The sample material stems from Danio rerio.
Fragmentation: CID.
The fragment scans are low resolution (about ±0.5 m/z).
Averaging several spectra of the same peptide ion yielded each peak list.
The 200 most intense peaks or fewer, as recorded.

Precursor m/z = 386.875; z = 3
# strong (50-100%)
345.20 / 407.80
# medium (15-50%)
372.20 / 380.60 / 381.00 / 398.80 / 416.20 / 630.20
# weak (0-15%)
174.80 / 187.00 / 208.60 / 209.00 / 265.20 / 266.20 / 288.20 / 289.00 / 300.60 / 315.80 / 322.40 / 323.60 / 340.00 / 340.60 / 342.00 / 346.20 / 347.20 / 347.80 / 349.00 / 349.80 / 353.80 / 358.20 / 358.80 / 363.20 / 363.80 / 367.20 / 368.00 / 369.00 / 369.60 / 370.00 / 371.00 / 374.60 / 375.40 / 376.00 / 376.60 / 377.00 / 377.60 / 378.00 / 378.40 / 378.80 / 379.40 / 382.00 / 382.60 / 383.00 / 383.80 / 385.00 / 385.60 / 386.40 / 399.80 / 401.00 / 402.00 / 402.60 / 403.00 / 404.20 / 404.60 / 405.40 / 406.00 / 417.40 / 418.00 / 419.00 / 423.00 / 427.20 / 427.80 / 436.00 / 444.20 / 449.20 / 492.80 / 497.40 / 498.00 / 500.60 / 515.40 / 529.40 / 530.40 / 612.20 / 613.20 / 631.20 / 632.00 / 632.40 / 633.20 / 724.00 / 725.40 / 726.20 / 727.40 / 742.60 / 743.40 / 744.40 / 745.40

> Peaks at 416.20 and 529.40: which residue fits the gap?
Gap 113.20: leucine or isoleucine (L/I), residue mass 113.08.

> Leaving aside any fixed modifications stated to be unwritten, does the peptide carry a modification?
Nope.

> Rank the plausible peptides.
QSVEADIAGLR
Assignment confidence: 99%

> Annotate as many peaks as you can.
208.60: y4++, 265.20: y5++, 288.20: y2, 345.20: y3, 358.20: y7++, 372.20: b7++, 381.00: parent-H2O+++, 398.80: b8-H2O++, 407.80: b8++, 416.20: y4, 417.40: y4 isotope, 436.00: b9++, 444.20: b4, 529.40: y5, 630.20: b6, 631.20: b6 isotope, 743.40: b7, 744.40: b7 isotope

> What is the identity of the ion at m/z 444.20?
m/z 444.20, ion b4, the first 4 residues (QSVE), charge 1+.

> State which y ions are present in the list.
y2, y3, y4, y5 and y7.